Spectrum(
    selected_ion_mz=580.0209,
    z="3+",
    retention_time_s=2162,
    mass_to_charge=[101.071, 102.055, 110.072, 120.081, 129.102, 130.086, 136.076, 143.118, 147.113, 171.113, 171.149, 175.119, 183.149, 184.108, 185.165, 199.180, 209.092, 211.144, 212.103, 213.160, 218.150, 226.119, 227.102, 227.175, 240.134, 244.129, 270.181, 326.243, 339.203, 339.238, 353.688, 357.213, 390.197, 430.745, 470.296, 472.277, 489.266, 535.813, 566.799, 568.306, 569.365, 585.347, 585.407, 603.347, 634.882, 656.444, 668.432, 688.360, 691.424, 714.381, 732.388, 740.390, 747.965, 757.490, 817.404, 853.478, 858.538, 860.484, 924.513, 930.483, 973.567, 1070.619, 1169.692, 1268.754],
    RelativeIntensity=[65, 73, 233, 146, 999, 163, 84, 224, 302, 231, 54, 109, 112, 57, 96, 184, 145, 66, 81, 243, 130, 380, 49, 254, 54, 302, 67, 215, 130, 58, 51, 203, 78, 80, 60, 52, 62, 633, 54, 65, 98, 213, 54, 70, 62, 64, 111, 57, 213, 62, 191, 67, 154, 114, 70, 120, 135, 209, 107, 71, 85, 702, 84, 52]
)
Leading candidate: DKIIVVPLKENSALAK
Confidence: 99%
Other contenders: n/a
Mods: none
Chemical formula: C79H140N20O23
Calculated mass: 1737.0400 Da
Precursor error: +0.5 ppm
Explained intensity: 72%
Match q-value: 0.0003
From protein: Kinesin-like protein KIF13A (KIF13A, Q9H1H9)
Order not shown by the fragments: D1-K2, N11-L14
Peak annotations: 129.10 = y1-H2O+; 1070.62 = y10+; 535.81 = y10++; 226.12 = b2-H2O+; 244.13 = b2+; 147.11 = y1+; 227.18 = int II; 213.16 = int IV; 326.24 = int IIV; 585.35 = y11++; 691.42 = y13++; 860.48 = y8+; 357.21 = b3+; 732.39 = y7+; 199.18 = int II-CO; 130.09 = y1-NH3+; 747.97 = y14++; 339.20 = b3-H2O+; 218.15 = y2+; 183.15 = int PL-CO; 668.43 = b6+; 569.37 = b5+; 185.17 = int IV-CO; 973.57 = y9+; 1169.69 = y11+; 430.75 = y8++; 102.06 = immonium E; 603.35 = y6+; 211.14 = int PL; 634.88 = y12++; 714.38 = y7-H2O+; 470.30 = b4+; 339.24 = int PLK; 1268.75 = y12+; 472.28 = y5-NH3+; 227.10 = b2-NH3+
Probable second peptide in the scan: ASAATTAILIAR (2+, m/z 579.85): 175.12 = y1+; 585.41 = y5+; 656.44 = y6+; 757.49 = y7+; 858.54 = y8+

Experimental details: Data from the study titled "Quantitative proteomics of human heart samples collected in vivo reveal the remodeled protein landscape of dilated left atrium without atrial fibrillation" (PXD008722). The sample comes from Homo sapiens. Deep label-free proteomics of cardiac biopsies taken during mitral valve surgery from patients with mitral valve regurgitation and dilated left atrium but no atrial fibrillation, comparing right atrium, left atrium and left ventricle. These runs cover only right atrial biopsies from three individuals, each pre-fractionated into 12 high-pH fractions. Sample details: material: right atrium biopsy; clinical group: mitral valve regurgitation; fraction: 10. The proteins were cleaved with trypsin. Mass spectrometer Q Exactive, fragmentation HCD.